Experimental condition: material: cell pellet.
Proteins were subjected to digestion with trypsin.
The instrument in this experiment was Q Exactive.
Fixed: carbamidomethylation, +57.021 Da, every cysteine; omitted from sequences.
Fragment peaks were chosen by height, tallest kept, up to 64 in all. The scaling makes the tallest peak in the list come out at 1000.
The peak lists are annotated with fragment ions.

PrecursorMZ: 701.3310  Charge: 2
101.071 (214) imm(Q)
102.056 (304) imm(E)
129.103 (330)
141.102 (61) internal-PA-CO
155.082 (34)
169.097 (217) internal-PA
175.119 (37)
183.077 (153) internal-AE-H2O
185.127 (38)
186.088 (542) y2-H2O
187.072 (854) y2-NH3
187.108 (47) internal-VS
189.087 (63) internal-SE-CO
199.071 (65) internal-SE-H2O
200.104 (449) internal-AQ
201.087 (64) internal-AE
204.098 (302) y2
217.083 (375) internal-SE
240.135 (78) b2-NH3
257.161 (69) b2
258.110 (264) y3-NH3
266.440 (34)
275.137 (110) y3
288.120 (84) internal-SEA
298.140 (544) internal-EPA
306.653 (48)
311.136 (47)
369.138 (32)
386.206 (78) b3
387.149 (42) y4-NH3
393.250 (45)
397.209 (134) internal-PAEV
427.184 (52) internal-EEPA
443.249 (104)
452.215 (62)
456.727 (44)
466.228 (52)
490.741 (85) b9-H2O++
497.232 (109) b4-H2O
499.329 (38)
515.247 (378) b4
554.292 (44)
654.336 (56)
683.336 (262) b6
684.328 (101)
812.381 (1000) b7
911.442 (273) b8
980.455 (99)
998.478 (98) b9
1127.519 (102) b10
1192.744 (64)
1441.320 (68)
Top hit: KQEEPAEVSEAQG (confidence 99%)
PTMs: none
Molecular formula: C57H92N16O25
Theoretical neutral mass: 1400.6420 Da
Matched intensity: 84%
Bond coverage: 9 of 12
Protein match: RNA-binding protein (FUT82_05415, A0A0B7GU21)
Measured neutral mass: 1400.647 Da